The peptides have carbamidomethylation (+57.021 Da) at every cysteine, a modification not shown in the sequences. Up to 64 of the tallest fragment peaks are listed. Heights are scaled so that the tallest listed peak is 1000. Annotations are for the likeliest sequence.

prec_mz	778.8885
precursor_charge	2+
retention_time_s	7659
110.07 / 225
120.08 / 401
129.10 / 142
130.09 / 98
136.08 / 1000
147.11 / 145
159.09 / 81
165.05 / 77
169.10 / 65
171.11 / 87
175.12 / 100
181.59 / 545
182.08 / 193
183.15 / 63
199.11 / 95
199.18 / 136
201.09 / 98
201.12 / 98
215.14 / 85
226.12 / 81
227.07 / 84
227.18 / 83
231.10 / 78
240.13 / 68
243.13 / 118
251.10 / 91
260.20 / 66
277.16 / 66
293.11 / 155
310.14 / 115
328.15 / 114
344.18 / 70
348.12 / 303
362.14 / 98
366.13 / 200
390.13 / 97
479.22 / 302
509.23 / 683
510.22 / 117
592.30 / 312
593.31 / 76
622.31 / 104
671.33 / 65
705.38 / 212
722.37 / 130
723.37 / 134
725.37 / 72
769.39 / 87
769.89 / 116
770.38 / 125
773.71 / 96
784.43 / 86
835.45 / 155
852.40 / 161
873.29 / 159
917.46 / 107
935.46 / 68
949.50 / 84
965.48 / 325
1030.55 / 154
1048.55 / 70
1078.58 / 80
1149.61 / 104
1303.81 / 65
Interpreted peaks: 136.08 = immonium Y, 171.11 = int. PT-CO, 182.08 = y1+, 199.11 = int. PT, 199.18 = int. LI-CO, 215.14 = int. TL, 227.18 = int. LI, 243.13 = int. LE, 251.10 = int. SY, 277.16 = int. YL, 293.11 = y2-H2O+, 310.14 = int. PTE-H2O, 328.15 = int. PTE, 348.12 = b3-H2O+, 366.13 = b3+, 479.22 = b4+, 509.23 = y4+, 592.30 = b5+, 622.31 = y5+, 705.38 = b6+, 723.37 = y6+, 769.89 = parent-H2O++, 770.38 = parent-NH3++, 852.40 = y7+, 917.46 = b8-H2O+, 935.46 = b8+, 965.48 = y8+, 1030.55 = b9-H2O+, 1048.55 = b9+, 1078.58 = y9+
Peptide call: DSYLILETLPTEY (confidence 99%)
Precursor mass error: -2.1 ppm
Explained intensity: 59%
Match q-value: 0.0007
Protein match: 26S proteasome regulatory subunit 6A (PSMC3, P17980)
Neutral mass: 1555.762 Da
Order not shown by the fragments: D1-Y3, P10-E12

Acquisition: Derived from Homo sapiens. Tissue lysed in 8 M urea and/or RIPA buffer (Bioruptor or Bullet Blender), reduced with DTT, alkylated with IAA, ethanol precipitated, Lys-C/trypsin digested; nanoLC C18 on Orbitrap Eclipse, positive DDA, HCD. The protease here was trypsin. Spectra were recorded on Orbitrap Eclipse using HCD fragmentation.